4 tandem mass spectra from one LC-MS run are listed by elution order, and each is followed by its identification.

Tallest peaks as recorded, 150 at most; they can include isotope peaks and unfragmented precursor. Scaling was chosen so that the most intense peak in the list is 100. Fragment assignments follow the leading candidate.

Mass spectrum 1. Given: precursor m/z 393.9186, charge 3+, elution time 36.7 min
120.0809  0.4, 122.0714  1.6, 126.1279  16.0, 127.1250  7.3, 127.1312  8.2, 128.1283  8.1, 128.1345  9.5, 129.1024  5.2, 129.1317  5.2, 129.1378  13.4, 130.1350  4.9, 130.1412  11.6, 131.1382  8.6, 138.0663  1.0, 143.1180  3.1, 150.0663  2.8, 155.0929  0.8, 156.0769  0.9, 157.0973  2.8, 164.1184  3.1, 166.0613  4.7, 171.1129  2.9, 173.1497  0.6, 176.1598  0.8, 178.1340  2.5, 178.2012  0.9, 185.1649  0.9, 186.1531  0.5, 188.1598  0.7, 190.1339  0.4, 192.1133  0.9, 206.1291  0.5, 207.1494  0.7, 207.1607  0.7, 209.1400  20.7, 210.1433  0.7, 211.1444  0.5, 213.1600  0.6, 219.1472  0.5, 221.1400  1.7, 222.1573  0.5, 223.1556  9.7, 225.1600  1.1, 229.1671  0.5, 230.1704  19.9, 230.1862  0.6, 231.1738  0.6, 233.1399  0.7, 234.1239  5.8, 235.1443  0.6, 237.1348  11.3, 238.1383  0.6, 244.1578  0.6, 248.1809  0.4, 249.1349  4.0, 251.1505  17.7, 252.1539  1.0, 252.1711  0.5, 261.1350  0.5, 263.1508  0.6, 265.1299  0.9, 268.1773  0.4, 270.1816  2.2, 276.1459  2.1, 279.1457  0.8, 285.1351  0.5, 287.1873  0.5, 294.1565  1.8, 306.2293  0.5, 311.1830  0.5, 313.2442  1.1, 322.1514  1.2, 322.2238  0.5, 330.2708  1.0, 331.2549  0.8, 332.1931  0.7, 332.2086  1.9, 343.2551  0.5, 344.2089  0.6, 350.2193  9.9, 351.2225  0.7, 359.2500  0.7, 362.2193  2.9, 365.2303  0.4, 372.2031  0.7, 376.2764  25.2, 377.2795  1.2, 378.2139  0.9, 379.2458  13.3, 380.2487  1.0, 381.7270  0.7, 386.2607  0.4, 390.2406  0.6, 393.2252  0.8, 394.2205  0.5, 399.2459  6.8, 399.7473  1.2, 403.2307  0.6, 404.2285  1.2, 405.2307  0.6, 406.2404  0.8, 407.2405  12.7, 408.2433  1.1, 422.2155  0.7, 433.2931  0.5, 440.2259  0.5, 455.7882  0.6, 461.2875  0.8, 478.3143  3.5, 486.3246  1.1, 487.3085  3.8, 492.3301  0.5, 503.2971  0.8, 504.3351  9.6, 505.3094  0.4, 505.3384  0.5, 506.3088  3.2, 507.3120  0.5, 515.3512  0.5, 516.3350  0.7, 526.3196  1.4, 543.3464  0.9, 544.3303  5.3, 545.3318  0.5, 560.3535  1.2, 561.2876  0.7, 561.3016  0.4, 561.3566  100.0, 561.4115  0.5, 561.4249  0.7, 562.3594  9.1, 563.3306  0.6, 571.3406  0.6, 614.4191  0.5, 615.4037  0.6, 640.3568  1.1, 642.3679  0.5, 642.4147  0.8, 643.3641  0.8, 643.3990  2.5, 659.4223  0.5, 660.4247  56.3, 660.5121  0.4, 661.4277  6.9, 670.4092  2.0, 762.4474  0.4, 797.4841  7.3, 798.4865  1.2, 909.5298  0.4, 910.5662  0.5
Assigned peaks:
- 376.2764: y1 +K[TMT6plex]
- 504.3351: y2 +Q
- 561.3566: y3 +G
- 660.4247: y4 +V
- 797.4841: y5 +H
- 399.2459: y5++
- 910.5662: y6 +L
- 455.7882: y6++
- 171.1129: b2 +LG
- 270.1816: b3 +V
- 359.2500: y1-NH3
- 486.3246: y2-H2O
- 487.3085: y2-NH3
- 244.1578: y2-NH3++
- 543.3464: y3-H2O
- 544.3303: y3-NH3
- 642.4147: y4-H2O
- 643.3990: y4-NH3
- 252.1711: b3-H2O
- 143.1180: a2
- 129.1024: internal GV-CO
- 157.0973: internal GV
- 185.1649: internal VL-CO
- 209.1400: internal HV-CO
- 213.1600: internal VL
- 223.1556: internal LH-CO
- 237.1348: internal HV
- 251.1505: internal LH
- 294.1565: internal HVG
- 350.2193: internal VLH
- 407.2405: internal GVLH
- 422.2155: internal HVGQ
- 230.1704: intact tag
- 126.1279: tag reporter
- 127.1250: tag reporter
- 127.1312: tag reporter
- 128.1283: tag reporter
- 128.1345: tag reporter
- 129.1317: tag reporter
- 129.1378: tag reporter
- 130.1350: tag reporter
- 130.1412: tag reporter
- 131.1382: tag reporter
- 210.1433: internal HV-CO iso1
- 231.1738: intact tag iso1
- 238.1383: internal HV iso1
- 252.1539: internal LH iso1
- 351.2225: internal VLH iso1
- 377.2795: y1 iso1
- 399.7473: y5++ iso1
- 408.2433: internal GVLH iso1
- 505.3384: y2 iso1
- 545.3318: y3-NH3 iso1
- 562.3594: y3 iso1
- 661.4277: y4 iso1
- 798.4865: y5 iso1
Sequence: LGVLHVGQK[TMT6plex], probability 99%
Chemical formula: C51[13C]4H95N14[15N]O13

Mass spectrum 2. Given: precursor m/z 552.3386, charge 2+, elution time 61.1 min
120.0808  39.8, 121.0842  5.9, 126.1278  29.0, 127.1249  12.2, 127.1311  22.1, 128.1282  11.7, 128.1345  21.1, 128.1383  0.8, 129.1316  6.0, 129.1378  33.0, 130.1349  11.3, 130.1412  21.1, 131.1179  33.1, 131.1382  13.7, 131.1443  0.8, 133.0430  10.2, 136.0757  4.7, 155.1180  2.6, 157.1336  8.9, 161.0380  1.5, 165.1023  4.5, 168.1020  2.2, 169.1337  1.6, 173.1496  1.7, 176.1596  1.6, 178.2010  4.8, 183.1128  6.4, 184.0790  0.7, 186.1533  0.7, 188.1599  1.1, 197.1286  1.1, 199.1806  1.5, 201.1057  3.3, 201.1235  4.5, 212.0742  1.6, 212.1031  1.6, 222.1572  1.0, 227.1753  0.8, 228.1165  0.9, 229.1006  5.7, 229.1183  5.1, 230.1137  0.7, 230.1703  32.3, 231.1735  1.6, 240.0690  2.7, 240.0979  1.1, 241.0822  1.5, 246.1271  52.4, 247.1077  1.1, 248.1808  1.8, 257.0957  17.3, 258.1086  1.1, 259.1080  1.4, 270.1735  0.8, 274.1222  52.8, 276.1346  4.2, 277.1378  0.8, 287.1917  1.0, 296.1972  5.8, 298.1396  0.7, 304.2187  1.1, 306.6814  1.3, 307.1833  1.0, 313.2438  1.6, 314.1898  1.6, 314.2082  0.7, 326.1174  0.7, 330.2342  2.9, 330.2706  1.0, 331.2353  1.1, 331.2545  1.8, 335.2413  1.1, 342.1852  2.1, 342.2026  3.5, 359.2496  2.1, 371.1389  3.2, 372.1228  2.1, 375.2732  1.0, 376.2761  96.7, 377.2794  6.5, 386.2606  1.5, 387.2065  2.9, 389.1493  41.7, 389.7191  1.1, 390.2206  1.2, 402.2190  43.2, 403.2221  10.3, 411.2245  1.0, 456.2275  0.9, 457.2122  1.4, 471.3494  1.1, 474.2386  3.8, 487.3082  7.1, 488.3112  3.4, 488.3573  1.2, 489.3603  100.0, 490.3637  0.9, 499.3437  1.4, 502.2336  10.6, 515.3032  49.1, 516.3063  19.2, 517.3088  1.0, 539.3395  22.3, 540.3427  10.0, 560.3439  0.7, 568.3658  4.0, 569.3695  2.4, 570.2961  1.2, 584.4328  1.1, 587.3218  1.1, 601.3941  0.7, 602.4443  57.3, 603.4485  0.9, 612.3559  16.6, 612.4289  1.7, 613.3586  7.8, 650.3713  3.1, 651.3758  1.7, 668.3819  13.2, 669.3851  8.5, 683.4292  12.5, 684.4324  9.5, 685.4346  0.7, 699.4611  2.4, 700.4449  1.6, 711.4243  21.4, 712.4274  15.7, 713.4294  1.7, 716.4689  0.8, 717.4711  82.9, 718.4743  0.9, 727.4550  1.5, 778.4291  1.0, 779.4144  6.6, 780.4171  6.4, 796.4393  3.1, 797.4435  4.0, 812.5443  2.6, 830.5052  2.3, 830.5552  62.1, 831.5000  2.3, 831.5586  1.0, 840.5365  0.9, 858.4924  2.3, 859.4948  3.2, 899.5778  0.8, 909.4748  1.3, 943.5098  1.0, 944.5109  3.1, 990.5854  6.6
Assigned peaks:
- 376.2761: y1 +K[TMT6plex]
- 489.3603: y2 +L
- 602.4443: y3 +I
- 717.4711: y4 +D
- 830.5552: y5 +L
- 990.5854: y6 +C[Carbamidomethyl]
- 274.1222: b2 +IC[Carbamidomethyl]
- 387.2065: b3 +L
- 502.2336: b4 +D
- 359.2496: y1-NH3
- 471.3494: y2-H2O
- 584.4328: y3-H2O
- 699.4611: y4-H2O
- 700.4449: y4-NH3
- 812.5443: y5-H2O
- 246.1271: a2
- 474.2386: a4
- 199.1806: internal IL-CO
- 201.1235: internal LD-CO
- 227.1753: internal IL
- 229.1183: internal LD
- 342.2026: internal LDI
- 389.1493: internal C[Carbamidomethyl]LD
- 133.0430: immonium C(cam)
- 230.1703: intact tag
- 126.1278: tag reporter
- 127.1249: tag reporter
- 127.1311: tag reporter
- 128.1282: tag reporter
- 128.1345: tag reporter
- 128.1383: tag reporter
- 129.1316: tag reporter
- 129.1378: tag reporter
- 130.1349: tag reporter
- 130.1412: tag reporter
- 131.1382: tag reporter
- 131.1443: tag reporter
- 231.1735: intact tag iso1
- 377.2794: y1 iso1
- 490.3637: y2 iso1
- 603.4485: y3 iso1
- 718.4743: y4 iso1
- 831.5586: y5 iso1
Sequence: IC[Carbamidomethyl]LDILK[TMT6plex], probability 95%
Chemical formula: C47[13C]4H91N10[15N]O13S

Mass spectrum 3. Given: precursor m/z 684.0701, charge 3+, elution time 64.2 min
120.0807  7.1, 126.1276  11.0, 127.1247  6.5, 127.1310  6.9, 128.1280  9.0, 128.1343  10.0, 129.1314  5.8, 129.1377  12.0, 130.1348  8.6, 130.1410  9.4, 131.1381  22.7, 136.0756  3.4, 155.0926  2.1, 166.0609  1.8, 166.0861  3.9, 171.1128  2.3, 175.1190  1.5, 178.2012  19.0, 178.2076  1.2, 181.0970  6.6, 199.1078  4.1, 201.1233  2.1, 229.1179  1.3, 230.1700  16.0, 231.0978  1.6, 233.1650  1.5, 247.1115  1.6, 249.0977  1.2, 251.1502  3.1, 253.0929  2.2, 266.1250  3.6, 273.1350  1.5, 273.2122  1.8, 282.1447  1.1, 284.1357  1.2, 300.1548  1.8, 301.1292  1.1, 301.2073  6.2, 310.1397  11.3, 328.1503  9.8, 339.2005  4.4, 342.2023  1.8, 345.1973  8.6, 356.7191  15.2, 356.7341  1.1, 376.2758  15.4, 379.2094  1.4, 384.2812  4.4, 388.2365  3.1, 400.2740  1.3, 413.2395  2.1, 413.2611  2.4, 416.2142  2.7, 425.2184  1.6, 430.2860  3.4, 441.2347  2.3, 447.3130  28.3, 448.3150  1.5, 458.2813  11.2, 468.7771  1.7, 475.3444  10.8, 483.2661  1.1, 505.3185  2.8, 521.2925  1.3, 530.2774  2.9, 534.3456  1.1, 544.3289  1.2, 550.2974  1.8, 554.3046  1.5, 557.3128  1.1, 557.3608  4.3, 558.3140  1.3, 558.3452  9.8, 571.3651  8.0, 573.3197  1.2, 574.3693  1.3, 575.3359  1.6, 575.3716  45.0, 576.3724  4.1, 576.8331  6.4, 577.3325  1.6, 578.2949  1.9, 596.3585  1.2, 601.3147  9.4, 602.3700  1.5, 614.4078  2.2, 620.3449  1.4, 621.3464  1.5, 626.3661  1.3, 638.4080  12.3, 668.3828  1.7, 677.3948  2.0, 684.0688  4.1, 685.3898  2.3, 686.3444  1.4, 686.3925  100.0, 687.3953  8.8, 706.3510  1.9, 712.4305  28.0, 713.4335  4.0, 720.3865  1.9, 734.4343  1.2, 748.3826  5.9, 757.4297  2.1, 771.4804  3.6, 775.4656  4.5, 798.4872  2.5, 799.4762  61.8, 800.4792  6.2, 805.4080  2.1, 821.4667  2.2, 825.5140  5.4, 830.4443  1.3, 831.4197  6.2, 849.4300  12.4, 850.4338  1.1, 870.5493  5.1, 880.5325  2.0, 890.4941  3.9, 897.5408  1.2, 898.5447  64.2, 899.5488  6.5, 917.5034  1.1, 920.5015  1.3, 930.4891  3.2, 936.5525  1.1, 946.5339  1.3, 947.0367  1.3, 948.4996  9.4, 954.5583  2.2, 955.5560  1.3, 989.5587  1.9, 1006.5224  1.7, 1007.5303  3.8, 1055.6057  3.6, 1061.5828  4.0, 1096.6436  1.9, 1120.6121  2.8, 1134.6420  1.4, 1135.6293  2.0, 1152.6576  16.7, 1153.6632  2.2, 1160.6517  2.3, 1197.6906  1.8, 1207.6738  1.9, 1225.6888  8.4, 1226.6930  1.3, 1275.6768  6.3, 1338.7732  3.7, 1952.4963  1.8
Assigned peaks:
- 447.3130: y2 +K[TMT6plex]A
- 575.3716: y3 +Q
- 712.4305: y4 +H
- 356.7191: y4++
- 825.5140: y5 +I
- 413.2611: y5++
- 954.5583: y6 +E
- 1055.6057: y7 +T
- 1152.6576: y8 +P
- 576.8331: y8++
- 626.3661: y9++ +V
- 345.1973: b1 +[TMT6plex]-D
- 458.2813: b2 +I
- 571.3651: b3 +L
- 686.3925: b4 +D
- 799.4762: b5 +I
- 898.5447: b6 +V
- 1096.6436: b8 +PT
- 1225.6888: b9 +E
- 1338.7732: b10 +I
- 557.3608: y3-H2O
- 558.3452: y3-NH3
- 936.5525: y6-H2O
- 468.7771: y6-H2O++
- 1134.6420: y8-H2O
- 1135.6293: y8-NH3
- 668.3828: b4-H2O
- 880.5325: b6-H2O
- 1207.6738: b9-H2O
- 430.2860: a2
- 771.4804: a5
- 870.5493: a6
- 1197.6906: a9
- 684.0688: precursor+++
- 171.1128: internal PT-CO
- 181.0970: internal PT-H2O
- 199.1078: internal PT
- 201.1233: internal LD-CO
- 229.1179: internal LD
- 231.0978: internal TE
- 251.1502: internal IH
- 266.1250: internal HQ
- 310.1397: internal PTE-H2O
- 328.1503: internal PTE
- 342.2023: internal ILD
- 379.2094: internal IHQ
- 441.2347: internal PTEI
- 578.2949: internal PTEIH
- 706.3510: internal PTEIHQ
- 230.1700: intact tag
- 126.1276: tag reporter
- 127.1247: tag reporter
- 127.1310: tag reporter
- 128.1280: tag reporter
- 128.1343: tag reporter
- 129.1314: tag reporter
- 129.1377: tag reporter
- 130.1348: tag reporter
- 130.1410: tag reporter
- 131.1381: tag reporter
- 448.3150: y2 iso1
- 576.3724: y3 iso1
- 577.3325: y8++ iso1
- 687.3953: b4 iso1
- 713.4335: y4 iso1
- 800.4792: b5 iso1
- 899.5488: b6 iso1
- 955.5560: y6 iso1
- 1153.6632: y8 iso1
- 1226.6930: b9 iso1
Sequence: [TMT6plex]-DILDIVPTEIHQK[TMT6plex]A, probability 99%
Chemical formula: C87[13C]8H158N20[15N]2O27

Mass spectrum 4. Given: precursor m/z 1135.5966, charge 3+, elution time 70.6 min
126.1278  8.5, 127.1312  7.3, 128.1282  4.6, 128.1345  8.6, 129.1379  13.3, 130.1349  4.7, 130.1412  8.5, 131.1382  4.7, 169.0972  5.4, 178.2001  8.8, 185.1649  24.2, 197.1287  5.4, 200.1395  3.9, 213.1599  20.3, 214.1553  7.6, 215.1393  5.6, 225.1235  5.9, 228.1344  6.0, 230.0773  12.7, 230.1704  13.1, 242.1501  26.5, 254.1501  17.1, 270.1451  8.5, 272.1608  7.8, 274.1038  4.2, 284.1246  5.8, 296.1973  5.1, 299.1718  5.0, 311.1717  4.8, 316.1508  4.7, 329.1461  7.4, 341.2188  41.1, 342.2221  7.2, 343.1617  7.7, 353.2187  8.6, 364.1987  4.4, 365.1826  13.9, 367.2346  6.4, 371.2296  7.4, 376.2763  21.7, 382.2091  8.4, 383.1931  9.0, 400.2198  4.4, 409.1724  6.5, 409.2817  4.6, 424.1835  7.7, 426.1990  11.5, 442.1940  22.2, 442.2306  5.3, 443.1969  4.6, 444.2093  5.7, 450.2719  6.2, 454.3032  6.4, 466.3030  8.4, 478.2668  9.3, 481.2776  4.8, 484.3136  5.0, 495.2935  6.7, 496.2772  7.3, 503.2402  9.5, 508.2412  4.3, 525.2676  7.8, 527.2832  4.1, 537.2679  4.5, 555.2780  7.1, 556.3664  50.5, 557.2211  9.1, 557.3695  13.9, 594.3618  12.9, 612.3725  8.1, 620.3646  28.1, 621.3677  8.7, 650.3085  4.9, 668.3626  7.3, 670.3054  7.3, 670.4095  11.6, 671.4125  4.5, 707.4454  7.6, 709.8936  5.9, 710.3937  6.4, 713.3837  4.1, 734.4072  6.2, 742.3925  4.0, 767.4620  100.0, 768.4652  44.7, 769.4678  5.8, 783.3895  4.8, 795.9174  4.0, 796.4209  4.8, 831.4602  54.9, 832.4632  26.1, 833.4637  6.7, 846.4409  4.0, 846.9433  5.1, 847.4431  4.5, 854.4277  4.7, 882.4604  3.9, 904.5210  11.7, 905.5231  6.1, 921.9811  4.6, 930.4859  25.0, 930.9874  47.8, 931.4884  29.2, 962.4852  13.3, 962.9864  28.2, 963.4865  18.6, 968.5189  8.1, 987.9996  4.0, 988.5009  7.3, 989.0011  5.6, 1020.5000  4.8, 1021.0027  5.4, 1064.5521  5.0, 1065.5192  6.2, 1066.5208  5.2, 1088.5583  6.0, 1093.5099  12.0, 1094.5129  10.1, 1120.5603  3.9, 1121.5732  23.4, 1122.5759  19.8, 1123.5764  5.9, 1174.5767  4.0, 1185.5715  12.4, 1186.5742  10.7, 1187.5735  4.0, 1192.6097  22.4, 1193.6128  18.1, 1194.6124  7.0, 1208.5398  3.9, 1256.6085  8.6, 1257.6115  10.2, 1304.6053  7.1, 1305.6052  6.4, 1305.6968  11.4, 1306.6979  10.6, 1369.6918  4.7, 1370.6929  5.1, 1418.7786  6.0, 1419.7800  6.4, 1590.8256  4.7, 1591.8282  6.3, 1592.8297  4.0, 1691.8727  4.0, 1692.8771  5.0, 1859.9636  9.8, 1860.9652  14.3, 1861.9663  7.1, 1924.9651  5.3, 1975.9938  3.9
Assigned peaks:
- 376.2763: y1 +K[TMT6plex]
- 620.3646: y3 +PM[Oxidation]
- 734.4072: y4 +N
- 831.4602: y5 +P
- 968.5189: y6 +H
- 1185.5715: y8 +GC[Carbamidomethyl]
- 1256.6085: y9 +A
- 1369.6918: y10 +L
- 962.4852: y16++
- 213.1599: b2 +VI
- 341.2188: b3 +Q
- 454.3032: b4 +L
- 612.3725: b6 +GT
- 556.3664: y3-CH4SO
- 670.4095: y4-CH4SO
- 767.4620: y5-CH4SO
- 904.5210: y6-CH4SO
- 1064.5521: y7-CH4SO
- 1121.5732: y8-CH4SO
- 1192.6097: y9-CH4SO
- 1305.6968: y10-CH4SO
- 1418.7786: y11-CH4SO
- 1590.8256: y13-CH4SO
- 1691.8727: y14-CH4SO
- 1859.9636: y16-CH4SO
- 930.4859: y16-CH4SO++
- 594.3618: b6-H2O
- 707.4454: b7-H2O
- 185.1649: a2
- 242.1501: internal LAG
- 254.1501: internal LGT-H2O
- 270.1451: internal PAT
- 272.1608: internal LGT
- 274.1038: internal TGD
- 284.1246: internal DPA
- 299.1718: internal QLG
- 316.1508: internal TVD
- 329.1461: internal VDN
- 343.1617: internal DNL
- 371.2296: internal GTLV
- 383.1931: internal VDPA
- 400.2198: internal QLGT
- 442.1940: internal PATGD
- 442.2306: internal LVDN
- 444.2093: internal DNLT
- 555.2780: internal PATGDI
- 230.1704: intact tag
- 126.1278: tag reporter
- 127.1312: tag reporter
- 128.1282: tag reporter
- 128.1345: tag reporter
- 129.1379: tag reporter
- 130.1349: tag reporter
- 130.1412: tag reporter
- 131.1382: tag reporter
- 342.2221: b3 iso1
- 443.1969: internal PATGD iso1
- 557.3695: y3-CH4SO iso1
- 621.3677: y3 iso1
- 671.4125: y4-CH4SO iso1
- 768.4652: y5-CH4SO iso1
- 769.4678: y5-CH4SO iso2
- 832.4632: y5 iso1
- 833.4637: y5 iso2
- 905.5231: y6-CH4SO iso1
- 930.9874: y16-CH4SO++ iso1
- 931.4884: y16-CH4SO++ iso2
- 962.9864: y16++ iso1
- 963.4865: y16++ iso2
- 1122.5759: y8-CH4SO iso1
- 1123.5764: y8-CH4SO iso2
- 1186.5742: y8 iso1
- 1187.5735: y8 iso2
- 1193.6128: y9-CH4SO iso1
- 1194.6124: y9-CH4SO iso2
- 1257.6115: y9 iso1
- 1306.6979: y10-CH4SO iso1
- 1370.6929: y10 iso1
- 1419.7800: y11-CH4SO iso1
- 1591.8282: y13-CH4SO iso1
- 1592.8297: y13-CH4SO iso2
- 1692.8771: y14-CH4SO iso1
- 1860.9652: y16-CH4SO iso1
- 1861.9663: y16-CH4SO iso2
Sequence: VIQLGTLVDNLTVDPATGDILAGC[Carbamidomethyl]HPNPM[Oxidation]K[TMT6plex], probability 85%; or another sequence or form, probability 15%
Chemical formula: C145[13C]4H247N38[15N]O47S2

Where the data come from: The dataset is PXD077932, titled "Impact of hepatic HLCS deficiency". Source organism: Mus musculus. Sample conditions: run type: fraction series; material: liver; genotype: Hlcs floxed; time: 24 h fasted; tmt mix: eGFP-injected control and iCre-injected Hlcs liver knockout; fraction: 5. Protease for the digest: trypsin. Precursors were fragmented using HCD; instrument: Orbitrap Fusion Lumos.